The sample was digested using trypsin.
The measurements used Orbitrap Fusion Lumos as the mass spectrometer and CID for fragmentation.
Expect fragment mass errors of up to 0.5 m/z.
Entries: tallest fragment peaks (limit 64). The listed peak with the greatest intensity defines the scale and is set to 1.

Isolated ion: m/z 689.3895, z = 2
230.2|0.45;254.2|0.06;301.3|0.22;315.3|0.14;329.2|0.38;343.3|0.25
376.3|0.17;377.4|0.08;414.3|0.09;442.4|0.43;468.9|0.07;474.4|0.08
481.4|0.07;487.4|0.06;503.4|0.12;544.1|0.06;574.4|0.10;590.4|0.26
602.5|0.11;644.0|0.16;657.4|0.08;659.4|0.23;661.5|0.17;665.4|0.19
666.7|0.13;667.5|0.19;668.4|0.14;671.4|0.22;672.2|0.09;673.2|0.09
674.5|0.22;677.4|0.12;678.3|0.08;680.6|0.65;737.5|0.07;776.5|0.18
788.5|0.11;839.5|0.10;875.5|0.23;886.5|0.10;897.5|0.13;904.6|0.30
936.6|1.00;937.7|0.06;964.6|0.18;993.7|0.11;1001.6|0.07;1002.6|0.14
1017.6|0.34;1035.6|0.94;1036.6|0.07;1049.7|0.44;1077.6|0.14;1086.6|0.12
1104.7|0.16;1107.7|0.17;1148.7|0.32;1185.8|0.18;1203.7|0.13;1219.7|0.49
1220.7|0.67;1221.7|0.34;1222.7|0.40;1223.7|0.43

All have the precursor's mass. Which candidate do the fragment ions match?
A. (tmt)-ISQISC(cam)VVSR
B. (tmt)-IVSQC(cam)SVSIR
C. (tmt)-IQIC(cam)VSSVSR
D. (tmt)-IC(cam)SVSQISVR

(tmt)-IC(cam)SVSQISVR, labeled D. Number of matched b and y ions: 6 for A, 9 for B, 4 for C and 14 for D.

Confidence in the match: almost certain, 99%
Matched peaks: a1 (315.3); b1 (343.3); y4 (474.4); b2 (503.4); b3 (590.4); y5 (602.5); a4 (661.5); b4-H2O or y6-H2O (671.4); parent-H2O++ (680.6); b5 (776.5); y7 (788.5); y8 (875.5); b6-H2O (886.5); b6 (904.6); b7 (1017.6); y9 (1035.6); y9 isotope (1036.6); b8-H2O (1086.6); b8 (1104.7); b9-H2O (1185.8); b9 (1203.7)